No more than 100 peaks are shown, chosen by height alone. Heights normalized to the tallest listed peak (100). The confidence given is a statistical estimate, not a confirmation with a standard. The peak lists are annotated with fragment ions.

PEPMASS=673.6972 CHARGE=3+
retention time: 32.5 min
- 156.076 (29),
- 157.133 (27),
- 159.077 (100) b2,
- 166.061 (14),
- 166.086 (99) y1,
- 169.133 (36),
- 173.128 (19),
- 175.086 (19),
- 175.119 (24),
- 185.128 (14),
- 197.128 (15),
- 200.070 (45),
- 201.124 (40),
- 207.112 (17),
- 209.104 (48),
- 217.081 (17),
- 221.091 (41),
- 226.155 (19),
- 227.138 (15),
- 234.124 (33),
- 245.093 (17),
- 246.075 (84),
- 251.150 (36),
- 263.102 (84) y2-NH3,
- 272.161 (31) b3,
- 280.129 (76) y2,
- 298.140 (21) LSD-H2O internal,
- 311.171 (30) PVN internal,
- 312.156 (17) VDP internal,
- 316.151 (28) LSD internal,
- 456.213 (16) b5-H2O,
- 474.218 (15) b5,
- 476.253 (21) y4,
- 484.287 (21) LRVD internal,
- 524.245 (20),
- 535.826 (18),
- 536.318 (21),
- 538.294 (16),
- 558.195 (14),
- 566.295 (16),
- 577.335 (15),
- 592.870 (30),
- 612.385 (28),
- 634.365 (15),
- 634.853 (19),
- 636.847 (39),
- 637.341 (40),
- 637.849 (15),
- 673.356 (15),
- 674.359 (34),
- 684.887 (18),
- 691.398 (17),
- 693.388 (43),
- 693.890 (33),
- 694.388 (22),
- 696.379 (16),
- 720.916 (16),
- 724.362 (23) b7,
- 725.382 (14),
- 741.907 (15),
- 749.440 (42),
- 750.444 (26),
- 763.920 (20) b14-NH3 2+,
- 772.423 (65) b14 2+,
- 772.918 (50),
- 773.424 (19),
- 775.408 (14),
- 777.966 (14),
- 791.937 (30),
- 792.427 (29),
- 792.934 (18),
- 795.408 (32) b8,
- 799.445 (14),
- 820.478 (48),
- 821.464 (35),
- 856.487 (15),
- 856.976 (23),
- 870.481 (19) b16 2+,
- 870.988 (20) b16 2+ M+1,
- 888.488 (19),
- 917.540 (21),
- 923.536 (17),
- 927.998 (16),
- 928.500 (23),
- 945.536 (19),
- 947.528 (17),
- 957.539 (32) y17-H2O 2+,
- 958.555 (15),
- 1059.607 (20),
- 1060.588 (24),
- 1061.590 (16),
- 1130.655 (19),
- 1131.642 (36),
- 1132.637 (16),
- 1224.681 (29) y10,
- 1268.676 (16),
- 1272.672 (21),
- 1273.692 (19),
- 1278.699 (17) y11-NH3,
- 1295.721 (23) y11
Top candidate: SALSDLHAHKLRVDPVNF
Confidence in the match: highly likely
Modified residues: none; Elemental formula: C90H143N27O26; Theoretical neutral mass: 2018.0698 Da; Precursor mass error: +0.0 ppm; Share of listed intensity explained: 31%; Backbone bonds with an ion: 8 of 17; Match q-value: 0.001; Source protein: Hemoglobin subunit alpha (HBA1, P69905); Position in protein: 82-99; Measured neutral mass: 2018.070 Da

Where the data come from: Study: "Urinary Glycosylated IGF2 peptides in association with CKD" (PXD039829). Species: Homo sapiens. Conditions of this sample: material: urine; method: CE-MS/MS, Orbitrap Velos, positive mode, HCD. Note that the peptides were measured with no protease digestion.